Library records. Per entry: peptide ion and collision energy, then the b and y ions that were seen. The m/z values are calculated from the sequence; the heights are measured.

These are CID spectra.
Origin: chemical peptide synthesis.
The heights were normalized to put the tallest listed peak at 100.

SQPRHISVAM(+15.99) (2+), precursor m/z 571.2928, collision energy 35
166.053: 10 y(1);
216.098: 11 b(2);
237.090: 36 y(2);
313.151: 4 b(3);
336.159: 8 y(3);
337.171: 1 y(6)²⁺;
360.201: 3 b(6)²⁺;
403.717: 7 b(7)²⁺;
415.221: 2 y(7)²⁺;
423.191: 15 y(4);
453.251: 27 b(8)²⁺;
463.747: 65 y(8)²⁺;
469.252: 5 b(4);
488.770: 100 b(9)²⁺;
527.777: 3 y(9)²⁺;
536.275: 10 y(5);
606.311: 9 b(5);
673.334: 6 y(6);
719.395: 43 b(6);
806.427: 15 b(7);
829.435: 4 y(7);
905.495: 43 b(8);
926.488: 48 y(8);
976.532: 34 b(9)

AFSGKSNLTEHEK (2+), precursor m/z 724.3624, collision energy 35
219.113: 3 b(2);
276.155: 5 y(2);
306.145: 4 b(3);
363.166: 1 b(4);
378.698: 1 y(6)²⁺;
413.214: 22 y(3);
453.738: 1 b(9)²⁺;
479.235: 1 y(8)²⁺;
491.261: 8 b(5);
518.259: 1 b(10)²⁺;
542.257: 23 y(4);
543.283: 11 y(9)²⁺;
571.794: 22 y(10)²⁺;
578.293: 7 b(6);
586.788: 13 b(11)²⁺;
615.310: 85 y(11)²⁺;
643.305: 31 y(5);
651.310: 83 b(12)²⁺;
688.844: 15 y(12)²⁺;
692.336: 13 b(7);
756.389: 13 y(6);
805.420: 16 b(8);
870.432: 18 y(7);
906.468: 8 b(9);
957.464: 100 y(8);
1035.510: 26 b(10);
1085.559: 6 y(9);
1142.580: 8 y(10);
1172.569: 24 b(11);
1229.612: 20 y(11);
1301.612: 6 b(12);
1376.680: 1 y(12)

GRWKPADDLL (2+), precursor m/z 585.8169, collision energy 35
214.130: 4 b(2);
245.186: 3 y(2);
313.182: 1 b(5)²⁺;
348.701: 2 b(6)²⁺;
360.213: 1 y(3);
386.216: 1 y(7)²⁺;
400.209: 5 b(3);
406.214: 25 b(7)²⁺;
463.728: 44 b(8)²⁺;
475.240: 1 y(4);
479.256: 1 y(8)²⁺;
520.270: 100 b(9)²⁺;
528.304: 53 b(4);
546.277: 2 y(5);
557.306: 2 y(9)²⁺;
625.357: 5 b(5);
643.330: 31 y(6);
696.394: 9 b(6);
771.425: 2 y(7);
811.421: 14 b(7);
926.448: 7 b(8);
957.504: 3 y(8);
1039.532: 4 b(9)

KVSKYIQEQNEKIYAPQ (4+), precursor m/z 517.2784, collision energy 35
147.076: 3 y(1);
148.437: 1 b(4)³⁺;
202.792: 1 b(5)³⁺;
228.171: 4 b(2);
244.129: 100 y(2);
283.173: 1 b(7)³⁺;
303.684: 1 b(5)²⁺;
315.166: 10 y(3);
315.203: 10 b(3);
326.187: 1 b(8)³⁺;
360.208: 4 y(6)²⁺;
360.226: 4 b(6)²⁺;
368.873: 1 b(9)³⁺;
424.255: 6 b(7)²⁺;
424.729: 6 y(7)²⁺;
443.298: 1 b(4);
449.902: 3 b(11)³⁺;
478.230: 4 y(4);
481.751: 5 y(8)²⁺;
488.777: 4 b(8)²⁺;
492.600: 4 b(12)³⁺;
530.295: 9 b(13)³⁺;
545.780: 1 y(9)²⁺;
552.806: 13 b(9)²⁺;
591.314: 3 y(5);
606.361: 2 b(5);
613.648: 3 y(15)³⁺;
646.670: 91 y(16)³⁺;
674.331: 28 y(11)²⁺;
674.349: 28 b(11)²⁺;
719.409: 8 y(6);
719.445: 8 b(6);
730.873: 2 y(12)²⁺;
738.396: 10 b(12)²⁺;
794.938: 4 b(13)²⁺;
812.404: 1 y(13)²⁺;
847.504: 5 b(7);
848.451: 19 y(7);
876.452: 4 y(14)²⁺;
876.470: 4 b(14)²⁺;
911.989: 10 b(15)²⁺;
960.515: 1 b(16)²⁺;
962.494: 1 y(8);
969.502: 1 y(16)²⁺;
976.546: 3 b(8);
1104.605: 1 b(9);
1218.648: 1 b(10);
1219.595: 1 y(10)

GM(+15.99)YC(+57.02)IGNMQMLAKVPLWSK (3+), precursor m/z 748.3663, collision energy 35
234.145: 1 y(2);
267.158: 1 y(4)²⁺;
365.218: 1 y(6)²⁺;
368.127: 5 b(3);
420.224: 1 y(3);
429.266: 2 y(7)²⁺;
464.784: 1 y(8)²⁺;
521.326: 1 y(9)²⁺;
528.158: 5 b(4);
533.308: 1 y(4);
586.847: 4 y(10)²⁺;
630.361: 8 y(5);
641.242: 13 b(5);
650.876: 2 y(11)²⁺;
698.264: 3 b(6);
716.396: 9 y(12)²⁺;
729.429: 7 y(6);
757.835: 1 b(13)²⁺;
773.418: 10 y(13)²⁺;
801.928: 100 y(14)²⁺;
807.369: 2 b(14)²⁺;
812.307: 1 b(7);
855.895: 1 b(15)²⁺;
857.524: 1 y(7);
858.470: 41 y(15)²⁺;
912.437: 1 b(16)²⁺;
928.561: 2 y(8);
938.486: 49 y(16)²⁺;
943.347: 1 b(8);
1005.477: 2 b(17)²⁺;
1020.017: 98 y(17)²⁺;
1041.646: 1 y(9);
1048.993: 1 b(18)²⁺;
1071.406: 1 b(9);
1093.535: 1 y(18)²⁺;
1172.686: 1 y(10);
1202.446: 1 b(10);
1300.745: 1 y(11);
1315.530: 1 b(11);
1386.567: 1 b(12);
1431.785: 1 y(12);
1545.828: 1 y(13);
1613.731: 1 b(14);
1715.933: 1 y(15)

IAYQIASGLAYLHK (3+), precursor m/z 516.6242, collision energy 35
147.113: 1 y(1);
185.128: 13 b(2);
199.132: 1 y(3)²⁺;
284.172: 1 y(2);
316.182: 1 y(5)²⁺;
348.192: 3 b(3);
372.724: 1 y(6)²⁺;
397.256: 2 y(3);
401.235: 1 y(7)²⁺;
444.751: 4 y(8)²⁺;
476.250: 4 b(4);
480.269: 13 y(9)²⁺;
536.811: 18 y(10)²⁺;
560.319: 3 y(4);
589.334: 4 b(5);
600.840: 24 y(11)²⁺;
631.356: 5 y(5);
660.372: 1 b(6);
701.380: 2 b(13)²⁺;
717.891: 100 y(13)²⁺;
744.440: 1 y(6);
747.404: 1 b(7);
801.462: 2 y(7);
804.425: 3 b(8);
888.494: 3 y(8);
917.509: 1 b(9);
959.531: 3 y(9);
988.546: 1 b(10);
1072.615: 3 y(10);
1151.609: 1 b(11);
1200.674: 1 y(11);
1264.694: 1 b(12)

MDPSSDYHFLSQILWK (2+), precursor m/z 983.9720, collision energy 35
333.192: 5 y(2);
344.127: 1 b(3);
431.159: 1 b(4);
446.276: 4 y(3);
467.174: 1 b(8)²⁺;
518.192: 1 b(5);
559.360: 3 y(4);
586.335: 1 y(9)²⁺;
597.250: 1 b(10)²⁺;
633.218: 2 b(6);
667.866: 2 y(10)²⁺;
687.419: 6 y(5);
704.796: 1 b(12)²⁺;
725.380: 2 y(11)²⁺;
761.338: 3 b(13)²⁺;
768.896: 2 y(12)²⁺;
774.451: 12 y(6);
796.282: 4 b(7);
812.412: 2 y(13)²⁺;
817.880: 4 b(14)²⁺;
860.938: 100 y(14)²⁺;
887.535: 9 y(7);
910.919: 3 b(15)²⁺;
918.452: 4 y(15)²⁺;
933.341: 8 b(8);
1034.603: 13 y(8);
1080.409: 5 b(9);
1171.662: 14 y(9);
1193.493: 7 b(10);
1280.525: 2 b(11);
1334.726: 11 y(10);
1408.584: 2 b(12);
1449.753: 3 y(11);
1521.668: 6 b(13);
1536.785: 2 y(12);
1623.817: 1 y(13);
1634.752: 8 b(14);
1720.869: 1 y(14);
1820.831: 1 b(15);
1835.896: 1 y(15)

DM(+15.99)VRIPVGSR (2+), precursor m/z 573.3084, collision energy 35
175.119: 2 y(1);
258.150: 1 y(5)²⁺;
262.151: 1 y(2);
263.070: 3 b(2);
316.165: 1 b(5)²⁺;
319.172: 2 y(3);
362.138: 1 b(3);
364.692: 1 b(6)²⁺;
392.743: 2 y(7)²⁺;
418.241: 2 y(4);
442.277: 5 y(8)²⁺;
442.737: 1 b(8)²⁺;
486.253: 1 b(9)²⁺;
515.795: 100 y(9)²⁺;
518.239: 6 b(4);
628.378: 10 y(6);
631.323: 7 b(5);
728.376: 1 b(6);
784.479: 1 y(7);
827.444: 6 b(7);
883.547: 1 y(8);
884.466: 3 b(8);
971.498: 6 b(9)

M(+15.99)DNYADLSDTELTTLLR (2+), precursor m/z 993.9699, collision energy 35
288.203: 1 y(2);
377.113: 7 b(3);
401.287: 8 y(3);
502.335: 20 y(4);
531.295: 1 y(9)²⁺;
540.176: 13 b(4);
603.382: 31 y(5);
611.213: 11 b(5);
631.354: 1 y(11)²⁺;
716.466: 20 y(6);
726.240: 21 b(6);
805.917: 4 y(14)²⁺;
839.324: 18 b(7);
845.509: 18 y(7);
862.939: 11 y(15)²⁺;
920.452: 3 y(16)²⁺;
926.356: 13 b(8);
946.557: 32 y(8);
1041.383: 11 b(9);
1061.584: 35 y(9);
1142.431: 4 b(10);
1148.616: 100 y(10);
1261.700: 55 y(11);
1271.473: 8 b(11);
1376.727: 62 y(12);
1384.557: 11 b(12);
1447.764: 33 y(13);
1485.605: 7 b(13);
1610.827: 10 y(14);
1699.737: 4 b(15);
1812.821: 3 b(16);
1839.897: 1 y(16)

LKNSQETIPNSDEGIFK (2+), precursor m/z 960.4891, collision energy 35
294.181: 1 y(2);
356.229: 1 b(3);
407.265: 1 y(3);
443.261: 1 b(4);
455.219: 1 y(8)²⁺;
457.751: 1 b(8)²⁺;
464.287: 4 y(4);
503.746: 1 y(9)²⁺;
506.277: 1 b(9)²⁺;
560.288: 1 y(10)²⁺;
563.299: 1 b(10)²⁺;
571.320: 2 b(5);
593.329: 10 y(5);
664.328: 1 b(12)²⁺;
675.333: 1 y(12)²⁺;
700.362: 6 b(6);
708.356: 3 y(6);
739.362: 1 y(13)²⁺;
757.360: 1 b(14)²⁺;
782.878: 1 y(14)²⁺;
795.388: 3 y(7);
801.410: 5 b(7);
839.900: 1 y(15)²⁺;
887.436: 2 b(16)²⁺;
903.947: 1 y(16)²⁺;
909.431: 4 y(8);
914.494: 51 b(8);
1006.484: 100 y(9);
1011.547: 1 b(9);
1119.568: 8 y(10);
1125.590: 1 b(10);
1212.622: 1 b(11);
1220.616: 9 y(11);
1327.649: 7 b(12);
1349.658: 5 y(12);
1456.691: 2 b(13);
1477.717: 1 y(13);
1513.713: 1 b(14);
1564.749: 2 y(14);
1626.797: 3 b(15);
1678.792: 3 y(15);
1773.865: 1 b(16)

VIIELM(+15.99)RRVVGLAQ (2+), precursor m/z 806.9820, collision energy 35
326.244: 4 b(3);
331.198: 3 y(3);
388.219: 6 y(4);
436.257: 1 b(7)²⁺;
449.783: 5 y(8)²⁺;
455.286: 9 b(4);
487.287: 6 y(5);
514.308: 8 b(8)²⁺;
523.300: 7 y(9)²⁺;
563.842: 7 b(9)²⁺;
568.370: 4 b(5);
579.842: 29 y(10)²⁺;
586.356: 4 y(6);
613.376: 12 b(10)²⁺;
641.887: 6 b(11)²⁺;
644.364: 4 y(11)²⁺;
698.429: 19 b(12)²⁺;
700.906: 5 y(12)²⁺;
715.406: 3 b(6);
733.947: 100 b(13)²⁺;
742.457: 51 y(7);
757.448: 9 y(13)²⁺;
871.507: 5 b(7);
898.558: 7 y(8);
1027.608: 6 b(8);
1045.594: 9 y(9);
1126.677: 1 b(9);
1225.745: 24 b(10);
1287.720: 1 y(11);
1395.850: 1 b(12);
1466.888: 1 b(13)

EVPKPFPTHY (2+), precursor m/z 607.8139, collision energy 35
182.081: 1 y(1);
229.118: 3 b(2);
276.163: 1 b(5)²⁺;
319.140: 5 y(2);
326.171: 1 b(3);
381.184: 2 y(6)²⁺;
398.224: 5 b(7)²⁺;
420.188: 1 y(3);
445.232: 3 y(7)²⁺;
454.266: 1 b(4);
493.758: 100 y(8)²⁺;
517.241: 29 y(4);
517.277: 29 b(9)²⁺;
543.293: 11 y(9)²⁺;
551.319: 1 b(5);
664.309: 1 y(5);
698.387: 1 b(6);
761.362: 53 y(6);
795.440: 1 b(7);
889.457: 2 y(7);
896.488: 3 b(8);
986.509: 21 y(8);
1033.547: 1 b(9);
1085.578: 1 y(9)

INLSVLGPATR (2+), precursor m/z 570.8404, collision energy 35
175.119: 1 y(1);
228.134: 11 b(2);
276.167: 1 y(2);
341.218: 9 b(3);
347.204: 1 y(3);
357.219: 1 y(7)²⁺;
428.250: 4 b(4);
444.257: 31 y(4);
457.277: 3 y(9)²⁺;
501.278: 100 y(5);
514.298: 2 y(10)²⁺;
527.319: 27 b(5);
614.362: 70 y(6);
640.403: 35 b(6);
697.424: 14 b(7);
713.430: 13 y(7);
794.477: 1 b(8);
800.462: 25 y(8);
865.514: 1 b(9);
913.547: 17 y(9);
966.562: 1 b(10);
1027.589: 1 y(10)